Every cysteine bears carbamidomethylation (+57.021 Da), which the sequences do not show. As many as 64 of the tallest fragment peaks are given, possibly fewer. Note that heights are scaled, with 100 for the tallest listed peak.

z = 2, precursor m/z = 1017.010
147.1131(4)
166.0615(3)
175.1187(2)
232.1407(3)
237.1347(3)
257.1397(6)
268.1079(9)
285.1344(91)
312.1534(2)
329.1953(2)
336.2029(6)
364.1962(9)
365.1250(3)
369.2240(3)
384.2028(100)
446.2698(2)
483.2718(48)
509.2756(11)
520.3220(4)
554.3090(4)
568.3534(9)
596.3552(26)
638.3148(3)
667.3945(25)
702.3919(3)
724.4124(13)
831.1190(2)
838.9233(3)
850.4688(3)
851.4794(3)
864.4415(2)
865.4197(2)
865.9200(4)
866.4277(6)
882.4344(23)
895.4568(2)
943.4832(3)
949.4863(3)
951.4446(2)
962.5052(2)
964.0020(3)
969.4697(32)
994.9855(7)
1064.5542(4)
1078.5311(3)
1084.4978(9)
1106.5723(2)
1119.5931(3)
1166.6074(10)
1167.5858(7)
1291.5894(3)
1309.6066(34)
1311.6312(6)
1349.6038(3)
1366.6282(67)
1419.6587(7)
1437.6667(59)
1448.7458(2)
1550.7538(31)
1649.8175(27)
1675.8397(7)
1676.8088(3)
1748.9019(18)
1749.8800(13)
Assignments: 147.1131 y1 +K | 509.2756 y5 | 638.3148 y6 +E | 882.4344 y8 +PF | 969.4697 y9 +S | 1084.4978 y10 +D | 1309.6066 y12 +PQ | 1366.6282 y13 +G | 1437.6667 y14 +A | 1550.7538 y15 +I | 1649.8175 y16 +V | 1748.9019 y17 +V | 943.4832 y18^2+ +H | 285.1344 b2 +FH | 384.2028 b3 +V | 483.2718 b4 +V | 596.3552 b5 +I | 667.3945 b6 +A | 724.4124 b7 +G | 1064.5542 b10 +PQD | 865.4197 y8-NH3 | 1291.5894 y12-H2O | 1349.6038 y13-NH3 | 1419.6587 y14-H2O | 866.4277 y17-NH3^2+ | 257.1397 a2 | 237.1347 internal HV | 336.2029 internal HVV
Candidate sequences:
* FHVVIAGPQDSPFEGGTFK | almost certain, 99%
PTMs: none
Chemical formula: C95H137N23O27
Calculated mass: 2032.0054 Da
Explained intensity: 81%
Bonds covered: 13 of 18
Protein: Ubiquitin-conjugating enzyme E2 N (UBE2N, P61088)
Observed mass: 2032.005 Da

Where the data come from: The biological material was derived from Homo sapiens. The sample: run type: fraction series; strain: MHCC97H; material: cells; health: hepatocellular carcinoma; method: Q Exactive, data-dependent LC-MS/MS; fraction: fraction 11. Fragmentation type: HCD.